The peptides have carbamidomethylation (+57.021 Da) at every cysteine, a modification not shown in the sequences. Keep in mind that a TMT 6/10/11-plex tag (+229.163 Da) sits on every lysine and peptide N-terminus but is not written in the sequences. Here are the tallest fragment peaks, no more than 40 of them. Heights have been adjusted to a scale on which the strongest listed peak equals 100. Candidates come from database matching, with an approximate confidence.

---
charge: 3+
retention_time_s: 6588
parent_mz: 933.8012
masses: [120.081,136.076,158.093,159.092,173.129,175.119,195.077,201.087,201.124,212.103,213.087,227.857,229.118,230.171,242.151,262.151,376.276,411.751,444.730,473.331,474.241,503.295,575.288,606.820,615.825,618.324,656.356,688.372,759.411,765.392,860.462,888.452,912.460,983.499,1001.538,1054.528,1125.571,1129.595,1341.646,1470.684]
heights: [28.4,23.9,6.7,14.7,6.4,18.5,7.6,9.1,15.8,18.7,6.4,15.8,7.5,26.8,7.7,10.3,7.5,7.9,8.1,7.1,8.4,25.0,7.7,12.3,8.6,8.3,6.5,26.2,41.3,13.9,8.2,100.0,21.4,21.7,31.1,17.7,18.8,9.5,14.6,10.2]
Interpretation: EDTLAEIQTVESEAAAFFDQISR
Confidence: very high
PTMs: only the fixed ones; Molecular formula: C119[13C]4H192N29[15N]O44; Theoretical neutral mass: 2798.3813 Da; Precursor mass error: +0.2 ppm; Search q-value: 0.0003; Observed mass: 2798.382 Da
Peak annotations:
175.119 → y1
262.151 → y2
503.295 → y4
618.324 → y5
765.392 → y6
912.460 → y7
983.499 → y8
1054.528 → y9
1125.571 → y10
1341.646 → y12
1470.684 → y13
474.241 → b2
575.288 → b3
688.372 → b4
759.411 → b5
888.452 → b6
1001.538 → b7
1129.595 → b8
158.093 → y1-NH3
860.462 → a6
173.129 → int(TV-CO)
201.087 → int(AE)
201.124 → int(TV)
229.118 → int(VE)
242.151 → int(IQ)
120.081 → imm(F)
230.171 → whole tag

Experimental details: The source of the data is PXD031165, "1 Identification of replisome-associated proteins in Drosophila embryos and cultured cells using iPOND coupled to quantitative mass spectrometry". Organism of origin: Drosophila melanogaster. Sample details: extract: iPOND streptavidin pull-down of EdU-labelled nascent chromatin; multiplexed conditions: EdU pulse and thymidine chase replicates. Proteolytic enzyme: trypsin. How were the ions fragmented? By HCD.